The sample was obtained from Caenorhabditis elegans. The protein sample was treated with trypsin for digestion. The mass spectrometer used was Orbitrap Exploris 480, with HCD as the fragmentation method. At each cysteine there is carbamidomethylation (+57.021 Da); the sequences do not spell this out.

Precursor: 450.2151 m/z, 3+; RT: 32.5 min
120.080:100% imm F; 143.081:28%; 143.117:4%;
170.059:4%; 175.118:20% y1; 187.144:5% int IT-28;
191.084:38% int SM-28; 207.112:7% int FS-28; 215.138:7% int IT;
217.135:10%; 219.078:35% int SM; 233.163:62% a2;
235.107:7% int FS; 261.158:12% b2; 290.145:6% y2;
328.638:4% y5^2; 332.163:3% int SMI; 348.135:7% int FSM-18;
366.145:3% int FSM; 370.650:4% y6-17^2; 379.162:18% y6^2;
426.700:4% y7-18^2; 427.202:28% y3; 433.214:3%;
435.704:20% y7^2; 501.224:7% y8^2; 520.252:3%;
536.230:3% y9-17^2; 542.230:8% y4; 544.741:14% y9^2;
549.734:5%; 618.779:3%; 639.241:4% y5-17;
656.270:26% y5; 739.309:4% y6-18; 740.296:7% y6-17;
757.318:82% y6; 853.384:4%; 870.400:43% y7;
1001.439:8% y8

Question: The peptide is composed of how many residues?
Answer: The peptide has 11 residues.

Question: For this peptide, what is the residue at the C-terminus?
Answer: Arginine, R.

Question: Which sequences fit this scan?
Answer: LFSMITNDHDR
Probability: 0.99

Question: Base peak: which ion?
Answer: m/z 120.080, ion imm F, the immonium ion of phenylalanine.

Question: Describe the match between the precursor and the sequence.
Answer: -0.5 ppm, based on a calculated m/z of 450.2153.

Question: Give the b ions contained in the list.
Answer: b2.